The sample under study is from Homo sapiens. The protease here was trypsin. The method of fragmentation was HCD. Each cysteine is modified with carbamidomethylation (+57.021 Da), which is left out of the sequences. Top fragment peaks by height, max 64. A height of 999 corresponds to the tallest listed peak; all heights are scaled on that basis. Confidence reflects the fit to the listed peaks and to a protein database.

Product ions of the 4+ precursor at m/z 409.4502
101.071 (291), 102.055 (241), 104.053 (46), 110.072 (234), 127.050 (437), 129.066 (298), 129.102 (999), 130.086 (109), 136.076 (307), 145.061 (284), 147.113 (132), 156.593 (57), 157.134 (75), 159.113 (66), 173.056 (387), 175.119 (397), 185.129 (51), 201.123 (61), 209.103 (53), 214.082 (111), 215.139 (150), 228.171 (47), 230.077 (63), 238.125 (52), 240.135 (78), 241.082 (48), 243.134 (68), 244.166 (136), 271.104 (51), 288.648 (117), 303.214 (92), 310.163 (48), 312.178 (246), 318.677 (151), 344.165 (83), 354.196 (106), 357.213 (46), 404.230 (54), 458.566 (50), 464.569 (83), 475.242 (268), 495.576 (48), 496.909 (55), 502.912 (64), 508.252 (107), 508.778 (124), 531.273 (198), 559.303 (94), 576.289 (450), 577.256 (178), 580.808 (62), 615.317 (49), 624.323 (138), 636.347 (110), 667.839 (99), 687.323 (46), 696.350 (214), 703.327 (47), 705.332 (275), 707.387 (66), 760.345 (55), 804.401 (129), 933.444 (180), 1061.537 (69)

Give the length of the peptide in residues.
15 residues.

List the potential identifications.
{"AGDGSSVKEVETYHR": 0.99}

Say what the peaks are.
y4	576.289
internal GS-H2O	127.050
y1	175.119
internal GD	173.056
immonium Y	136.076
b2	129.066
a2	101.071
internal GS	145.061
y5	705.332
y3	475.242
y2	312.178
immonium E	102.055
immonium H	110.072
y12²⁺	696.350
y8²⁺	531.273
y7	933.444
y10²⁺	624.323
y6	804.401
y4²⁺	288.648
y11²⁺	667.839
y12³⁺	464.569
y5-H2O²⁺	344.165
y8	1061.537
y13³⁺	502.912
internal GDG	230.077
y9²⁺	580.808
y2²⁺	156.593
y3²⁺	238.125
y10-H2O²⁺	615.317
internal VK	228.171
y5-H2O	687.323
internal VKE	357.213